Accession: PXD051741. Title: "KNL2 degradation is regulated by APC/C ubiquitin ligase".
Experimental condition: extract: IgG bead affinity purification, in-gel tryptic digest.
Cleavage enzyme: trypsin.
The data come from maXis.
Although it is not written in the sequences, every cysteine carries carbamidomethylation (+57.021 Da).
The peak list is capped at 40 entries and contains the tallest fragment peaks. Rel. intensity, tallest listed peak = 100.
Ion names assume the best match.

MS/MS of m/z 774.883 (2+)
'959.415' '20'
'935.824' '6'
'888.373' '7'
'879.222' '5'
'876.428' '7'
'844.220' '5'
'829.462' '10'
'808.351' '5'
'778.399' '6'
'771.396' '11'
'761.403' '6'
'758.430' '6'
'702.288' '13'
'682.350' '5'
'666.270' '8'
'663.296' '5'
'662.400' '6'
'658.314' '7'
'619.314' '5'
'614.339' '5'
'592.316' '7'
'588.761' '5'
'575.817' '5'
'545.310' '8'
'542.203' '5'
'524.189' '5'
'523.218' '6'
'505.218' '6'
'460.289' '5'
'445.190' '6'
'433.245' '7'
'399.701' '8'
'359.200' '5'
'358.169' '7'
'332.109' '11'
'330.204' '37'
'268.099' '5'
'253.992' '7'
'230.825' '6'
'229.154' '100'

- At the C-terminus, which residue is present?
  Leucine or isoleucine, symbol L/I.

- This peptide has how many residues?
  Length: 14 residues.

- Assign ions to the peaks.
    229.15 y2
  330.20 y3
  959.42 b9
  702.29 b7
  332.11 b3
  829.46 y7-18
  888.37 b8
  433.25 internal ALFT
  445.19 b4
  542.20 b5-18

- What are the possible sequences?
  SDELDAAWALFTPL
Match probability: 0.99
Also possible: none

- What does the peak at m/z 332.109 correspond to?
  The signal at m/z 332.109 corresponds to b3, namely the first 3 residues (SDE), charge 1+.